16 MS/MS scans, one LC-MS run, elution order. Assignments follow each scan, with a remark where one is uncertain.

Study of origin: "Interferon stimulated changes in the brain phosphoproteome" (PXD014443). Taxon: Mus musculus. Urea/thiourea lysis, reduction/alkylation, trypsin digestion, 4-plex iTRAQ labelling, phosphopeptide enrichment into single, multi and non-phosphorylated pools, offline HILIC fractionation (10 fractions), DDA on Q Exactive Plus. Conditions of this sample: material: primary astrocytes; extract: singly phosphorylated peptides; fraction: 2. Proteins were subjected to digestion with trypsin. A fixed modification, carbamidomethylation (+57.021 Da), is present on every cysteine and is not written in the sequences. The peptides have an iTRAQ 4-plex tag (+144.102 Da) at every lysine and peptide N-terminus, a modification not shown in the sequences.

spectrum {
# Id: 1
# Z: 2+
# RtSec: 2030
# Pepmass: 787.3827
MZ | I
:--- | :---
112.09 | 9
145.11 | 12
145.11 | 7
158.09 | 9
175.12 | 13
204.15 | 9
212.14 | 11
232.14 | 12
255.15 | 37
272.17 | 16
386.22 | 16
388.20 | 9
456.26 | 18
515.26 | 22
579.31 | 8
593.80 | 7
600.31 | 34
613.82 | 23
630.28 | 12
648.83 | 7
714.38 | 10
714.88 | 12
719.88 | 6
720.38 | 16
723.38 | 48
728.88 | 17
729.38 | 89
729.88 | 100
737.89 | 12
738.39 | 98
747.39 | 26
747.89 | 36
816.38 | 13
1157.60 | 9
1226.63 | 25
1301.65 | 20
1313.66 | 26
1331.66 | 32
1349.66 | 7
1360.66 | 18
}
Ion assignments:
  112.09 immonium R-NH3
  145.11 whole tag
  158.09 y1-NH3
  175.12 y1
  204.15 a1
  232.14 b1
  255.15 y2-NH3
  272.17 y2
  388.20 b3-H3PO4
  456.26 y4
  579.31 y10-H3PO4++
  600.31 y6
  738.39 prec-H3PO4++
  816.38 y8
  1157.60 y10-H3PO4
  1301.65 b11-H3PO4
Likeliest peptide: SSS[Phospho]KSEGSPSPR (good)

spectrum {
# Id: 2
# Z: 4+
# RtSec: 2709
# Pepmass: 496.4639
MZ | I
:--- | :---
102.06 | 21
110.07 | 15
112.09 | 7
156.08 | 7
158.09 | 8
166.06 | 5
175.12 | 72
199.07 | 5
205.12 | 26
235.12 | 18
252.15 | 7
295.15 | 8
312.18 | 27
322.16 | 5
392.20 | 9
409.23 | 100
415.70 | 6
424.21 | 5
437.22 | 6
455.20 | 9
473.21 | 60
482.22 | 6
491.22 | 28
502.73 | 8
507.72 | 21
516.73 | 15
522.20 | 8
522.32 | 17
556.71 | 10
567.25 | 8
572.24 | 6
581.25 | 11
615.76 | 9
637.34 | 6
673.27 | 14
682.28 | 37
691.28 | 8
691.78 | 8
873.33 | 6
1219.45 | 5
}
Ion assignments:
  102.06 immonium E
  110.07 immonium H
  112.09 immonium R-NH3
  158.09 y1-NH3
  175.12 y1
  205.12 y3++
  235.12 int(PH)
  295.15 y2-NH3
  312.18 y2
  392.20 y3-NH3
  409.23 y3
  415.70 b8-H3PO4++
  473.21 b4-H2O
  491.22 b4
  516.73 b10-H3PO4++
  522.20 b9++
  522.32 y4
  556.71 b10-H2O++
  581.25 b11-H3PO4++
  637.34 y5
  682.28 b13-H3PO4++
Likeliest peptide: GSSDGRGS[Phospho]DSESDLPHR (tentative) or GSSDGRGSDS[Phospho]ESDLPHR (speculative)
These differ only in where the modification sits.

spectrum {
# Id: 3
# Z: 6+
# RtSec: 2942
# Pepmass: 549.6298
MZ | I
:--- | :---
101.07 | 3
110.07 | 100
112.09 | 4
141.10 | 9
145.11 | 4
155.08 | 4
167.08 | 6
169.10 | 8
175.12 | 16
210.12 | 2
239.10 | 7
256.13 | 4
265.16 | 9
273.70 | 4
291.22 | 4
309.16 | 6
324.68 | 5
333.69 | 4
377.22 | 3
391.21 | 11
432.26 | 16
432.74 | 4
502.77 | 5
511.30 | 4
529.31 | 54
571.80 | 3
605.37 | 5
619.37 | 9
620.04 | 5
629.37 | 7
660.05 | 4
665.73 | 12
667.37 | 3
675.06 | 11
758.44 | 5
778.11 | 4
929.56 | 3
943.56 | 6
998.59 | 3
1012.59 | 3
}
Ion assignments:
  101.07 immonium Q
  110.07 immonium H
  112.09 immonium R-NH3
  141.10 int(PA-CO)
  145.11 whole tag
  155.08 int(PG)
  169.10 int(PA)
  175.12 y1
  256.13 int(PGT)
  265.16 y5++
  324.68 y6-H2O++
  333.69 y6++
  391.21 b6++
  432.26 y4
  432.74 y8++
  502.77 y10-H3PO4++
  511.30 y5-H2O
  529.31 y5
  619.37 b9++
  629.37 b15+++
  675.06 b16+++
  943.56 b15++
Likeliest peptide: RGHSAQIAKPIRPGQHPAAS[Phospho]PTHPGTVR (good)

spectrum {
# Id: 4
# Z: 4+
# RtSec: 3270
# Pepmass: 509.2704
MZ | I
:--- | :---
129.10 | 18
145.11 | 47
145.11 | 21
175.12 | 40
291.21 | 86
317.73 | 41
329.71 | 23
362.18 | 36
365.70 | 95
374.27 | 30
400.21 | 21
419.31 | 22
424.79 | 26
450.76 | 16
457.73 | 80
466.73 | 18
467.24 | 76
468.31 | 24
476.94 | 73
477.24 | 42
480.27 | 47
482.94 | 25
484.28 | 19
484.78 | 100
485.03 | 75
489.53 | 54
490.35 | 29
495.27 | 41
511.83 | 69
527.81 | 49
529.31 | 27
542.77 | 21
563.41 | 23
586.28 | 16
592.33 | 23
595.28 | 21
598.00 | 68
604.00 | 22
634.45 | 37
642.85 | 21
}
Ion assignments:
  145.11 whole tag
  291.21 y1
  317.73 y3++
  365.70 b5++
  374.27 y4++
  400.21 b6-H3PO4++
  424.79 y5++
  457.73 b7-H3PO4++
  468.31 y6++
  484.78 prec-H3PO4++++
  485.03 prec-H3PO4++++ M+1
  511.83 y7++
  563.41 y2
  595.28 b10-H3PO4++
  634.45 y3
Likeliest peptide: LNRSDS[Phospho]DSSTLAKK (good) or LNRS[Phospho]DSDSSTLAKK (speculative)
These differ only in where the modification sits.

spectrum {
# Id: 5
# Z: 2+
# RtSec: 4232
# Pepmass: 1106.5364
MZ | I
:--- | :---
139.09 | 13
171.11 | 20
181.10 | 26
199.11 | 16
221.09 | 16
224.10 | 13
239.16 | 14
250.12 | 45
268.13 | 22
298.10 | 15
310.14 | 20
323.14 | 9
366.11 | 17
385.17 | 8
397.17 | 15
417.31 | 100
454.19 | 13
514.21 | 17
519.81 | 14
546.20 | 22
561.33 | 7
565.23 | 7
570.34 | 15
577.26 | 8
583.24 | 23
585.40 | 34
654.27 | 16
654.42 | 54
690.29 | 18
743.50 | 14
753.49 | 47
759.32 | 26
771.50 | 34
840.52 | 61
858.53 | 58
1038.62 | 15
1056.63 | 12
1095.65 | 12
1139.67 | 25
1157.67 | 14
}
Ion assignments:
  171.11 int(PT-CO)
  181.10 int(PT-H2O)
  199.11 int(PT)
  366.11 int(PTS[Phospho])
  385.17 int(PTEG)
  417.31 b1
  514.21 int(PTEGE)
  570.34 b9-H2O++
  585.40 b3
  654.42 b4-H2O
  690.29 y7
  743.50 a5
  753.49 b5-H2O
  759.32 y8-H3PO4
  771.50 b5
  840.52 b6-H2O
  858.53 b6
  1038.62 b8-H2O
  1056.63 b8
  1139.67 b9-H2O
  1157.67 b9
Likeliest peptide: KPASVSPTTPTS[Phospho]PTEGEAS (fair) or KPASVSPTT[Phospho]PTSPTEGEAS (speculative)
These differ only in where the modification sits.

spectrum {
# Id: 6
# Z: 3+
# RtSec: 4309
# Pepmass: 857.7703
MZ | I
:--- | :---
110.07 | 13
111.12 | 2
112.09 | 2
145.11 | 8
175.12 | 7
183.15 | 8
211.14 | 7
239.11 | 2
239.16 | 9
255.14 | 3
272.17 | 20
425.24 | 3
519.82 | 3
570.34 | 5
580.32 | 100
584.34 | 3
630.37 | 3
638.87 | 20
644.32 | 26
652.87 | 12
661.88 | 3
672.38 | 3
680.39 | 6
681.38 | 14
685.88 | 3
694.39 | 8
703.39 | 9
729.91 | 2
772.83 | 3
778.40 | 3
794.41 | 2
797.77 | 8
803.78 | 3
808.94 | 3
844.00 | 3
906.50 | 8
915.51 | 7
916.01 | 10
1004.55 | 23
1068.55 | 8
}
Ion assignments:
  110.07 immonium H
  112.09 immonium R-NH3
  145.11 whole tag
  175.12 y1
  255.14 y2-NH3
  272.17 y2
  425.24 int(PLVD)
  519.82 b7-H3PO4++
  580.32 y5-CH4SO
  584.34 b8-H3PO4++
  644.32 y5
  652.87 b9-H3PO4++
  703.39 b10-H3PO4++
  915.51 b14-H3PO4++
  916.01 b14-H3PO4++ M+1
  1004.55 y9-CH4SO
  1068.55 y9
Likeliest peptide: LKPRGS[Phospho]EEHTPLVDPQM[Oxidation]PR (good)

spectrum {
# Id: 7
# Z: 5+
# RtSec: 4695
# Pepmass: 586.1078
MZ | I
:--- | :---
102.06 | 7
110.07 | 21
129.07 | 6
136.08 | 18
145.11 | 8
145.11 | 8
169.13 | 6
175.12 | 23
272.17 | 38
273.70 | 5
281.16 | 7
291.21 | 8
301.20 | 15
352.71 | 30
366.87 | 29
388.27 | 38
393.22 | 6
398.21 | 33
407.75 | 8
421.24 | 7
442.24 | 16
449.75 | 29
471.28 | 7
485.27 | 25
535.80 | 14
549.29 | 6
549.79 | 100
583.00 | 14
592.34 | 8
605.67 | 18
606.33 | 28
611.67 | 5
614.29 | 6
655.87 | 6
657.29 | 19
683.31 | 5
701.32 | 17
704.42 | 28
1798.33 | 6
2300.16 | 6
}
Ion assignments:
  102.06 immonium E
  110.07 immonium H
  129.07 int(GA)
  136.08 immonium Y
  145.11 whole tag
  175.12 y1
  272.17 y2
  281.16 b5+++
  352.71 b4++
  366.87 b8+++
  421.24 b5++
  442.24 y4-H3PO4
  449.75 b6++
  485.27 b7++
  549.79 b8++
  606.33 b9++
  611.67 b13+++
  614.29 y6-H3PO4
  655.87 b10++
  701.32 y7-H3PO4
  704.42 b4
Likeliest peptide: AKTDHGAEIVYKSPVVSGDTS[Phospho]PR (good) or AKTDHGAEIVYKSPVVSGDT[Phospho]SPR (speculative)
These differ only in where the modification sits.

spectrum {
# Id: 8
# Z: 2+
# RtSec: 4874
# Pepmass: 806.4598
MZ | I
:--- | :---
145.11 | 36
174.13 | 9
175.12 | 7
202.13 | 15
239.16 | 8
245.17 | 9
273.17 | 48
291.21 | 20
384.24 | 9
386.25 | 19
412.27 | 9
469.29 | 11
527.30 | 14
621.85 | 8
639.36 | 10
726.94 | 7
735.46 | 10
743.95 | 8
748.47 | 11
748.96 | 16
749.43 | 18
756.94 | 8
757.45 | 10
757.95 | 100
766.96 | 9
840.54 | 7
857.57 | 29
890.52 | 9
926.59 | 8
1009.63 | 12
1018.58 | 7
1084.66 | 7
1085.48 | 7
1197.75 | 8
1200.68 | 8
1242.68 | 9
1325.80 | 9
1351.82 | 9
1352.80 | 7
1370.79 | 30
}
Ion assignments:
  145.11 whole tag
  245.17 a1
  273.17 b1
  291.21 y1
  386.25 b2
  469.29 b3-H2O
  840.54 y6-NH3
  857.57 y6
  926.59 y7-H3PO4
Likeliest peptide: QITTS[Phospho]PITVRK (fair) or QIT[Phospho]TSPITVRK (speculative) or QITT[Phospho]SPITVRK (speculative)
These differ only in where the modification sits.

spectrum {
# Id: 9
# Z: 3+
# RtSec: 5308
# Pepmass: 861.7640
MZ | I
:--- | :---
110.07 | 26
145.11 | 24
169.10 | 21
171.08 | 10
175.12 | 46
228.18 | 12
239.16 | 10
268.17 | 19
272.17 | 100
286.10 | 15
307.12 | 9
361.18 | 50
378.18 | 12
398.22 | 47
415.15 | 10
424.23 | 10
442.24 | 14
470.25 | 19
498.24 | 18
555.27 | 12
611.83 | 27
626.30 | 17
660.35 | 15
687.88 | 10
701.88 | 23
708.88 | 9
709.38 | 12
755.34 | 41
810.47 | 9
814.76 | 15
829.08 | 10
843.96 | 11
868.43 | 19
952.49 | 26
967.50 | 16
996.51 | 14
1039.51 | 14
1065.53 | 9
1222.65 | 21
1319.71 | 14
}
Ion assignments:
  110.07 immonium H
  145.11 whole tag
  175.12 y1
  272.17 y2
  361.18 b2
  378.18 b6++
  442.24 y4-H3PO4
  470.25 a3
  498.24 b3
  555.27 b4
  626.30 b5
  701.88 b10++
  755.34 b6
  868.43 b7
  967.50 b8
  996.51 y10-H3PO4
Likeliest peptide: TDHGAEIVYKSPVVSGDTS[Phospho]PR (good) or TDHGAEIVYKSPVVSGDT[Phospho]SPR (speculative)
These differ only in where the modification sits.

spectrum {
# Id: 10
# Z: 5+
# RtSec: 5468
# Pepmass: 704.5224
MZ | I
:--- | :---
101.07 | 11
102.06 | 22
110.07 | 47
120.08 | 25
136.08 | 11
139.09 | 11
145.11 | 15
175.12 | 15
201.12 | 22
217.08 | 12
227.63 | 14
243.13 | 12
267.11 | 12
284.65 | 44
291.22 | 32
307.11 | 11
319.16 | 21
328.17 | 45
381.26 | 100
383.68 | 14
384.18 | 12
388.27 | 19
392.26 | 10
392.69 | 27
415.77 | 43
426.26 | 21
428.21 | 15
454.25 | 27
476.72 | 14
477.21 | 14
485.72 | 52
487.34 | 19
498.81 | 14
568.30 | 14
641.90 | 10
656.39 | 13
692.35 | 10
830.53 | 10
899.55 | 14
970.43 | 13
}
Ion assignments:
  102.06 immonium E
  110.07 immonium H
  120.08 immonium F
  145.11 whole tag
  217.08 int(SE)
  227.63 b3++
  243.13 int(LE)
  267.11 int(EH)
  284.65 b4++
  291.22 y1
  319.16 b5-H2O++
  328.17 b5++
  381.26 y4++
  383.68 b6-H2O++
  384.18 b6-NH3++
  392.26 y2
  392.69 b6++
  415.77 y5-H3PO4++
  426.26 a3
  428.21 b7++
  454.25 b3
  476.72 b8-H2O++
  477.21 b8-NH3++
  485.72 b8++
  568.30 b4
  830.53 y5-H3PO4
  970.43 b8
Likeliest peptide: TAHNSEADLEESFNEHELEPS[Phospho]S[Phospho]PKTK (tentative) or TAHNSEADLEES[Phospho]FNEHELEPSS[Phospho]PKTK (speculative)
These differ only in where the modification sits.

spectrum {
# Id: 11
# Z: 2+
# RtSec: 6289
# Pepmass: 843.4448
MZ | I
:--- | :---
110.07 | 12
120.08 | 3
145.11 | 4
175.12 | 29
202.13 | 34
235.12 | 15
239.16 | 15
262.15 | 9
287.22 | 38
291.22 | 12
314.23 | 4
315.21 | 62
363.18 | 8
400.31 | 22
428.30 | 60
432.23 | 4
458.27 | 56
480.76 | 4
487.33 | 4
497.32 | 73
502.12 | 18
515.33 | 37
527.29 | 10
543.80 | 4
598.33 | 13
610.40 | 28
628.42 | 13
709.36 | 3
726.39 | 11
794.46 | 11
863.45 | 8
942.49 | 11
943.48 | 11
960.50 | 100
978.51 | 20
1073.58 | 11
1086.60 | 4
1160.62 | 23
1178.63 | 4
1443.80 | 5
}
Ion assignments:
  110.07 immonium H
  145.11 whole tag
  175.12 y1
  202.13 b1
  235.12 int(PH)
  262.15 y2
  287.22 a2
  315.21 b2
  363.18 int(PHQ)
  400.31 a3
  428.30 b3
  432.23 y8-H3PO4++
  458.27 y4
  480.76 y9-H3PO4++
  487.33 a4
  497.32 b4-H2O
  515.33 b4
  527.29 y5-H3PO4
  598.33 y6-H3PO4
  610.40 b5-H2O
  628.42 b5
  726.39 y7-H3PO4
  794.46 prec-H3PO4++
  863.45 y8-H3PO4
  960.50 y9-H3PO4
  1073.58 y10-H3PO4
  1160.62 y11-H3PO4
Likeliest peptide: GILSLPHQAS[Phospho]PVSR (firm)

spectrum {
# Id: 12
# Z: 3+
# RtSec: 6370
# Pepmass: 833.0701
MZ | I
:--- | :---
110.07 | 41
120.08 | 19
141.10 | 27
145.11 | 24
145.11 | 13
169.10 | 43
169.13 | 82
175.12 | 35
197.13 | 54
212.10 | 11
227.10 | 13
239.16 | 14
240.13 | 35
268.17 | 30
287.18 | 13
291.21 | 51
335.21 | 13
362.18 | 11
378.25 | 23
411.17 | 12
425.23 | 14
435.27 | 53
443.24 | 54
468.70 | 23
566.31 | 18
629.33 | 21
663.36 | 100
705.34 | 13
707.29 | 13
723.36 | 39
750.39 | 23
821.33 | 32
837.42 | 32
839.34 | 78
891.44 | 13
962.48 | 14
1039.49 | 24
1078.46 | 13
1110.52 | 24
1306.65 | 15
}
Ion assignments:
  141.10 int(PA-CO)
  145.11 whole tag
  169.10 int(PA)
  169.13 int(PV-CO)
  197.13 int(PV)
  212.10 int(NP)
  240.13 int(PAA)
  268.17 int(PVA)
  287.18 b2
  291.21 y1
  378.25 y2
  435.27 y3
  443.24 b4-H3PO4
  566.31 y4
  663.36 y5
  707.29 b6-H2O
  750.39 y6
  821.33 b7-H2O
  837.42 y7
  839.34 b7
  1039.49 y9
  1078.46 b10
  1110.52 y10
  1306.65 y12
Likeliest peptide: AASS[Phospho]PSNPAALPVASDSSPMGSK (good) or AAS[Phospho]SPSNPAALPVASDSSPMGSK (speculative)
These differ only in where the modification sits.

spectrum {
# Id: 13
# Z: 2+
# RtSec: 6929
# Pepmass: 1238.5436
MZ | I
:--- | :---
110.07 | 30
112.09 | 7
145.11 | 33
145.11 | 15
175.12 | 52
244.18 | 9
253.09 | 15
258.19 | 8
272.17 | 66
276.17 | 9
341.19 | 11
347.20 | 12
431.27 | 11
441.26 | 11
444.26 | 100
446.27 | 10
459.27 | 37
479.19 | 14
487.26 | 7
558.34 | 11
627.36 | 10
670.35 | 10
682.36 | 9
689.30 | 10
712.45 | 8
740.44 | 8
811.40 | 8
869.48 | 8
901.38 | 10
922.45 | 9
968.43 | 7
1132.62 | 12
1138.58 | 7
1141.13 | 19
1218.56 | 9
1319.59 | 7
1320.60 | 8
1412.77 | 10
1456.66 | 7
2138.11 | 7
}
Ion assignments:
  110.07 immonium H
  112.09 immonium R-NH3
  145.11 whole tag
  175.12 y1
  253.09 int(HD)
  258.19 b1
  276.17 y2
  347.20 y3
  444.26 b3
  446.27 y4
  479.19 int(DPEH)
  670.35 b5
  689.30 y5
  901.38 y7-H3PO4
  922.45 b7
  1218.56 y10-H3PO4
  1319.59 y11-H3PO4
  1320.60 y11-H3PO4 M+1
  1456.66 y12-H3PO4
Likeliest peptide: IADPEHDHTGFLT[Phospho]EY[Phospho]VATR (good)

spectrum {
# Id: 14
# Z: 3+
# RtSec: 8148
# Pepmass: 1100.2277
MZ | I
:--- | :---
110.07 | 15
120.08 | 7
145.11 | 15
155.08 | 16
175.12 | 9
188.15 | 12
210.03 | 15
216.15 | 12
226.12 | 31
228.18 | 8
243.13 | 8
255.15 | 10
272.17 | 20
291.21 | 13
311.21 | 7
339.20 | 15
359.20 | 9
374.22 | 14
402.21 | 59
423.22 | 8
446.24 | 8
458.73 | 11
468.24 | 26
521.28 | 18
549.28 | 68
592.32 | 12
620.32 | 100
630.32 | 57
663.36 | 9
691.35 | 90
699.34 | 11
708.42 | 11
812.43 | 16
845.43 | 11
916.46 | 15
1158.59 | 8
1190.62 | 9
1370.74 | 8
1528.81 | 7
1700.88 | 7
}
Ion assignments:
  120.08 immonium F
  145.11 whole tag
  155.08 int(PG)
  175.12 y1
  188.15 a1
  216.15 b1
  226.12 int(APG)
  243.13 int(LE)
  255.15 y2-NH3
  272.17 y2
  339.20 int(PGAL)
  359.20 y3
  374.22 a3
  402.21 b3
  446.24 y4
  468.24 int(PGALE)
  521.28 a4
  549.28 b4
  592.32 a5
  620.32 b5
  630.32 y6
  663.36 a6
  691.35 b6
  699.34 y7-H3PO4
  812.43 y8-H3PO4
  845.43 b8
  916.46 b9
  1158.59 b11
  1370.74 y12-H3PO4
  1528.81 y14-H3PO4
Likeliest peptide: AGEFAAPGALELSAATASASQAKLS[Phospho]PSSSPR (firm)

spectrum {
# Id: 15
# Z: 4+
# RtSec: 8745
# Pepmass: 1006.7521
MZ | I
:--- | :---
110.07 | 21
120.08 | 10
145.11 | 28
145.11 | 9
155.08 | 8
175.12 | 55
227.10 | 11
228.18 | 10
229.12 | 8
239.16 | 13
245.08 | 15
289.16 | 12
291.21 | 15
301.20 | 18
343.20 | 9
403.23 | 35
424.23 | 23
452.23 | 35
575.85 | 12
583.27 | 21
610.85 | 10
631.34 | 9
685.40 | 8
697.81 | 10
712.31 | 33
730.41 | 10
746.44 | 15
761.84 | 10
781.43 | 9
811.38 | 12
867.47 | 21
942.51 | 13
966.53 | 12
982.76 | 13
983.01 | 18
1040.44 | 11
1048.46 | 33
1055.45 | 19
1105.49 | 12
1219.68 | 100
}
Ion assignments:
  110.07 immonium H
  145.11 whole tag
  155.08 int(PG)
  175.12 y1
  229.12 int(EV)
  245.08 int(ED)
  289.16 b2
  403.23 y3
  424.23 a3
  452.23 b3
  583.27 b4
  631.34 y5
  697.81 b11-H3PO4++
  712.31 b5
  730.41 y6
  746.44 y12++
  761.84 b12-H3PO4++
  811.38 b6
  867.47 y7
  966.53 y8
  1048.46 b17-H3PO4++
  1055.45 b8
  1219.68 y11
Likeliest peptide: GSYMEVEDNRS[Phospho]QVETEDLILKPGVVHVIDIDR (good)

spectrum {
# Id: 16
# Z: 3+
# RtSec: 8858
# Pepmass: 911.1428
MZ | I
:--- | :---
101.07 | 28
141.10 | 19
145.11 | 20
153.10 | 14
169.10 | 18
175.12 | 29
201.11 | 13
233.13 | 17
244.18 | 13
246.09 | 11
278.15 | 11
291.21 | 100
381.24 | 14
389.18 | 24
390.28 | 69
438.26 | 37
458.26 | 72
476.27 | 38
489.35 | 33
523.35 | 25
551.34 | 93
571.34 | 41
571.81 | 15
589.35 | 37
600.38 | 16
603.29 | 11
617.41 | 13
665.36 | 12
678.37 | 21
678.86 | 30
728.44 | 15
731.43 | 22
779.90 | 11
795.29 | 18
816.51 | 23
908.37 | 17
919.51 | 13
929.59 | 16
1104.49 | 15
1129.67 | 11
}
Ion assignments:
  101.07 immonium Q
  145.11 whole tag
  244.18 b1
  246.09 int(NM)
  291.21 y1
  381.24 b2
  390.28 y2
  438.26 b3
  489.35 y3
  523.35 a4
  551.34 b4
  600.38 y4-NH3
  617.41 y4
  728.44 y5-NH3
  731.43 b6-H2O
  816.51 y6
  919.51 b8-H3PO4
  929.59 y7
  1129.67 y9
Likeliest peptide: VHGLPTTS[Phospho]PSGVNMAELAQQVVK (fair) or VHGLPTT[Phospho]SPSGVNMAELAQQVVK (speculative) or VHGLPT[Phospho]TSPSGVNMAELAQQVVK (speculative) or VHGLPTTSPS[Phospho]GVNMAELAQQVVK (speculative)
These differ only in where the modification sits.